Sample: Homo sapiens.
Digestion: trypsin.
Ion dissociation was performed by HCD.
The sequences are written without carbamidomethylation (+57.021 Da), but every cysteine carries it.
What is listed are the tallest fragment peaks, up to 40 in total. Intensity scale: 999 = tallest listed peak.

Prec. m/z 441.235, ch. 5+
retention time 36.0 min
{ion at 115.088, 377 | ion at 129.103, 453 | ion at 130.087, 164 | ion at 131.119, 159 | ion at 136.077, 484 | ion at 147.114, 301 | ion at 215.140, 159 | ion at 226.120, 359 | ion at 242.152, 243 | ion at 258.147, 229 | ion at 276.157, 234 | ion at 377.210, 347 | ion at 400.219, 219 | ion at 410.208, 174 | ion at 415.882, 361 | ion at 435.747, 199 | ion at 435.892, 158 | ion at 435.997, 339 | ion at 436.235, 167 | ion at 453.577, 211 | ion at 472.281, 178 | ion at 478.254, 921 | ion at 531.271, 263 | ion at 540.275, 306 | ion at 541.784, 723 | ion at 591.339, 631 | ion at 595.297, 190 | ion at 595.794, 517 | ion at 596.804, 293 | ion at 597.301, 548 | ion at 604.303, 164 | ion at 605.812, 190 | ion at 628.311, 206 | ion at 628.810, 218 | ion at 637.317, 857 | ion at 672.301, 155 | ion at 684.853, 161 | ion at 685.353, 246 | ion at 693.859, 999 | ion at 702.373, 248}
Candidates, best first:
1. KHGTEEQKATYLPQLTTEK (confidence 90%)
Molecular formula: C96H156N26O33
Intensity explained: 58%
Backbone bonds with an ion: 7 of 18
Protein: Short/branched chain specific acyl-CoA dehydrogenase, mitochondrial (ACADSB, P45954)
Position in protein: 152-170
Protein's organism: Homo sapiens
Stretches of unproven order: K1-Y11, P13-Q14
Annotation: {"y1-18": 129.103, "y1-17": 130.087, "imm(Y)": 136.077, "y1": 147.114, "int LT": 215.140, "int PQ": 226.120, "int QL": 242.152, "y2-18": 258.147, "y2": 276.157, "y3": 377.210, "y7-17(2+)": 400.219, "y4": 478.254, "y5": 591.339, "b11-18(2+)": 628.311, "b11-17(2+)": 628.810, "b11(2+)": 637.317, "b12-18(2+)": 684.853, "b12-17(2+)": 685.353, "b12(2+)": 693.859, "y6-17": 702.373}